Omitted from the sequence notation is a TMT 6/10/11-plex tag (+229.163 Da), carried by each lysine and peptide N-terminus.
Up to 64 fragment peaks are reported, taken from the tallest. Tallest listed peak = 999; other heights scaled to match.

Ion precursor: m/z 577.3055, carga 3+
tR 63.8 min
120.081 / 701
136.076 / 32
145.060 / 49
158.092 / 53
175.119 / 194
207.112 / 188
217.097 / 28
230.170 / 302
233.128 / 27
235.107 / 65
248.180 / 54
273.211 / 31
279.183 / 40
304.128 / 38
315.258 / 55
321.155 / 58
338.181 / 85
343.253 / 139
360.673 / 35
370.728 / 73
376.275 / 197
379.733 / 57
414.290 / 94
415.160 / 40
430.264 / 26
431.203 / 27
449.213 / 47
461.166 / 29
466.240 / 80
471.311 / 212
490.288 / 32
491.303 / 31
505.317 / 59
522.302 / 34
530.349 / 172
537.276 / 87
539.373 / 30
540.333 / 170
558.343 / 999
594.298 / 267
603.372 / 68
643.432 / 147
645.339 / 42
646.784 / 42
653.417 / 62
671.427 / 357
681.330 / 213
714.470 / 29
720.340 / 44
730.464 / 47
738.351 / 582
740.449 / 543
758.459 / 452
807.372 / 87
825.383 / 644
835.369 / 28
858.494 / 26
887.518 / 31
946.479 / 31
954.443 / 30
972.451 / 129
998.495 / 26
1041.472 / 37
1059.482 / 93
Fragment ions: 120.081 (immonium F), 136.076 (immonium Y), 145.060 (internal GS), 158.092 (y1-NH3), 175.119 (y1), 207.112 (internal SF-CO), 217.097 (internal SF-H2O), 230.170 (intact tag), 235.107 (internal SF), 315.258 (a1), 321.155 (y2-NH3), 338.181 (y2), 343.253 (b1), 360.673 (y7-H2O^2+), 414.290 (b2), 449.213 (y3-NH3), 466.240 (y3), 471.311 (b3), 530.349 (a4), 537.276 (y4), 540.333 (b4-H2O), 558.343 (b4), 594.298 (y5), 643.432 (a5), 653.417 (b5-H2O), 671.427 (b5), 681.330 (y6), 720.340 (y7-H2O), 730.464 (a6), 738.351 (y7), 740.449 (b6-H2O), 758.459 (b6), 807.372 (y8-H2O), 825.383 (y8), 887.518 (b7-H2O), 954.443 (y9-H2O), 972.451 (y9), 1041.472 (y10-H2O), 1059.482 (y10)
Proposed sequence: LAGSISFSGSGAQYR
Conf.: high, 99%
PTMs: only the fixed ones
Formula: C73[13C]4H121N20[15N]O24
Calculated mass: 1728.8998 Da
Error: -3.0 ppm
Intensity explained: 87%
Bonds covered: 14 of 14
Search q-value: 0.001
Residues the ladder does not order: none

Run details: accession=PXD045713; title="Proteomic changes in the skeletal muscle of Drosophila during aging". The sample was taken from Drosophila melanogaster. Experimental condition: run type: fraction series; strain: w1118; material: thorax (skeletal muscle), male; mixed conditions: age 1 week and 8 weeks; fraction: 5. The protease used was trypsin. MS/MS on Orbitrap Fusion, fragmentation by HCD.